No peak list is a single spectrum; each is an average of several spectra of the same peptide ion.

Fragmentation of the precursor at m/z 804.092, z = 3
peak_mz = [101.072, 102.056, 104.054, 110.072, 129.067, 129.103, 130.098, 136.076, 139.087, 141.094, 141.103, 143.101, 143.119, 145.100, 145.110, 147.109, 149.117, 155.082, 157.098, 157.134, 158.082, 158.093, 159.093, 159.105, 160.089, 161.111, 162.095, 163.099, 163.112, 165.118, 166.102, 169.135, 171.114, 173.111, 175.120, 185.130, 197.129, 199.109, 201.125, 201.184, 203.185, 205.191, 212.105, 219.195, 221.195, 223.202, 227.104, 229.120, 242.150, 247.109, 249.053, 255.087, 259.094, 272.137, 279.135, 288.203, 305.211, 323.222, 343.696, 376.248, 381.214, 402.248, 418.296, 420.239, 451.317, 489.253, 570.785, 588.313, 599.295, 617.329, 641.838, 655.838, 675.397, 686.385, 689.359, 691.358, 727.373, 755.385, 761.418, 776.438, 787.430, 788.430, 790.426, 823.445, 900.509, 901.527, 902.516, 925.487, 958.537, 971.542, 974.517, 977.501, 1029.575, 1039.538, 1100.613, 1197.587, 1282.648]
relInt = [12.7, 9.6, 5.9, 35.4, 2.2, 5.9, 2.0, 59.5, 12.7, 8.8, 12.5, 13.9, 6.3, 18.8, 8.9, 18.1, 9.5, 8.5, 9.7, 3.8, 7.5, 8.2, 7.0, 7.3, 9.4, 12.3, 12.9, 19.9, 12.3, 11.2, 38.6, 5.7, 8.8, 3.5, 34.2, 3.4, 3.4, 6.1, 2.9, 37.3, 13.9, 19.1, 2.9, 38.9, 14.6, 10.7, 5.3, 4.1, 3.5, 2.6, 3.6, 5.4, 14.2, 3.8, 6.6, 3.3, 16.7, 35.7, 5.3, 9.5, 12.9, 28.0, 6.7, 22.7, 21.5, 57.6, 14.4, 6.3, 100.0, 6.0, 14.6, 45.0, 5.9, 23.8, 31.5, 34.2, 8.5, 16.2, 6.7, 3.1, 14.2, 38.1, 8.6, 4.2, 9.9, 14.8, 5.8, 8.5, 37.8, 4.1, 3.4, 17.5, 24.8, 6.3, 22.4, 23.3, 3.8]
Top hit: [+304.2054]-RANDTDYGLAAGIVTADLNR
Reliability: secure, 99%
Matched intensity: 47%
Species: Escherichia coli
Residues the ladder does not order: R1-D4, T5-D6, A16-D17, L18-N19
Fragment annotation: 599.30 (b8^2) | 136.08 (immonium Y) | 489.25 (b6^2) | 655.84 (b9^2) | 788.43 (y7) | 958.54 (y9) | 691.36 (b10^2) | 175.12 (y1) | 689.36 (y6) | 402.25 (y3) | 1029.58 (y10) | 1197.59 (b8) | 1100.61 (y11) | 977.50 (b6) | 305.21 (tag ion) | 755.39 (b12^2) | 570.79 (b7^2) | 381.21 (b4^2) | 101.07 (int AG-CO) | 171.11 (int GL) | 158.09 (y1-NH3) | 761.42 (b4) | 143.12 (int GL-CO) | 588.31 (y5) | 229.12 (int DL) | 272.14 (y2-NH3) | 157.13 (int LA-CO) | 242.15 (int GLA) | 185.13 (int LA) | 201.13 (int VT) | 129.07 (int AG)

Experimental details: The analysed material came from Escherichia coli. Ions fragmented via HCD.